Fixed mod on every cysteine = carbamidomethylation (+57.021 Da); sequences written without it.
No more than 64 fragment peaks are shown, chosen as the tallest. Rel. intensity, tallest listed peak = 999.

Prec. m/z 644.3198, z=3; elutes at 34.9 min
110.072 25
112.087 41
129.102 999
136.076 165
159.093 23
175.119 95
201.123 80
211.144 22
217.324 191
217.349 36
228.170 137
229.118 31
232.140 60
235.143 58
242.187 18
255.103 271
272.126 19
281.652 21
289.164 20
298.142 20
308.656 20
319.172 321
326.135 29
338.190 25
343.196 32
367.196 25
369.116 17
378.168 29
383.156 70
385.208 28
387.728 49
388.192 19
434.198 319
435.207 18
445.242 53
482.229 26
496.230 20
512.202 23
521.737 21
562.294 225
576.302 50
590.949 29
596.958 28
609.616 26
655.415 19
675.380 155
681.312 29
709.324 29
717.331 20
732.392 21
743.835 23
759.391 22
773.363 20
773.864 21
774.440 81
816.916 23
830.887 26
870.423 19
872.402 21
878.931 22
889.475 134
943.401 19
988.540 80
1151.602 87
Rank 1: VKDLATVYVDVLKDSGR, carrying an iron(III) ion in place of three protons (+52.911 Da) at an undetermined site
Confidence: 90%
Lower-ranked matches: -
Protein match: Apolipoprotein A-I (APOA1, P02647)
Location: 35-51
Neutral mass: 1929.938 Da
Assignments: 112.087 [immonium R-NH3], 136.076 [immonium Y], 175.119 [y1], 201.123 [internal TV], 211.144 [b2-NH3], 228.170 [b2], 232.140 [y2], 242.187 [internal LK], 255.103 [b4++], 281.652 [y5++], 319.172 [y3], 338.190 [y6++], 378.168 [internal YVD], 387.728 [y7++], 434.198 [y4], 445.242 [y8++], 521.737 [b9++], 562.294 [y5], 576.302 [y10++], 675.380 [y6], 774.440 [y7], 878.931 [b16++], 889.475 [y8], 943.401 [b8], 988.540 [y9], 1151.602 [y10]

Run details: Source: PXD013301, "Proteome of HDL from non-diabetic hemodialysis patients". Sampled organism(s): Homo sapiens. Recorded for this sample: material: HDL from plasma; clinical group: hemodialysis, non-diabetic. Proteins were digested with trypsin. Source instrument: Q Exactive.